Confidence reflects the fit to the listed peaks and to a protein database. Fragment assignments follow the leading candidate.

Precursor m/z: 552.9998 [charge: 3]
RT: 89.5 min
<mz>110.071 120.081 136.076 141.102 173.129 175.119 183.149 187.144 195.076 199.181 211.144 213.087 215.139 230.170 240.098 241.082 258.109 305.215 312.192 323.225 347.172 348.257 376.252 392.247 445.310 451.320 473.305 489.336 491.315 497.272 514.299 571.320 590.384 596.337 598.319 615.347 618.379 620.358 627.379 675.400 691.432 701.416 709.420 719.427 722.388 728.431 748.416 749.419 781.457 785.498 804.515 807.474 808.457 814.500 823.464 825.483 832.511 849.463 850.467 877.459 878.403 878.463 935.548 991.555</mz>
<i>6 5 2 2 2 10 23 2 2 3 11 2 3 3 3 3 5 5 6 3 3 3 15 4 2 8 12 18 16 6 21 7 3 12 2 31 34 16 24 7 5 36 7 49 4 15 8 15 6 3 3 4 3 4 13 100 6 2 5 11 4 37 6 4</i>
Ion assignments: 175.119 [y1 +R] | 514.299 [y4 +PIE] | 615.347 [y5 +T] | 728.431 [y6 +I] | 825.483 [y7 +P] | 376.252 [b1 +[TMTpro]-A] | 489.336 [b2 +L] | 618.379 [b3 +E] | 719.427 [b4 +T] | 832.511 [b5 +I] | 497.272 [y4-NH3] | 598.319 [y5-NH3] | 807.474 [y7-H2O] | 808.457 [y7-NH3] | 701.416 [b4-H2O] | 814.500 [b5-H2O] | 348.257 [a1] | 590.384 [a3] | 691.432 [a4] | 804.515 [a5] | 183.149 [IP-CO internal] | 187.144 [TI-CO internal] | 211.144 [IP internal] | 215.139 [TI internal] | 312.192 [TIP internal] | 305.215 [intact tag]
Assignment: [TMTpro]-ALETIPITPIER
Confidence in the match: secure
Modifications: a TMTpro tag on the N-terminus | Elemental formula: C69[13C]7H130N16[15N]2O22 | Calculated mass: 1655.9783 Da | Matched intensity: 60% | Backbone bonds with an ion: 9 of 11 | Precursor neutral mass: 1655.978 Da | Residues whose order the peaks leave open: P9-E11

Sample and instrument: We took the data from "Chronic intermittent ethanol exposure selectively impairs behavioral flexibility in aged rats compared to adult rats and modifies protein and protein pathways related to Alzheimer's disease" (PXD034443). Source organism: Rattus norvegicus. Sample details: material: hippocampus; time: young adult (8 weeks old at start); tmt mix: ethanol gavage and water gavage rats; fraction: 2. Protein cleavage by trypsin. What were the spectra measured on? Q Exactive HF.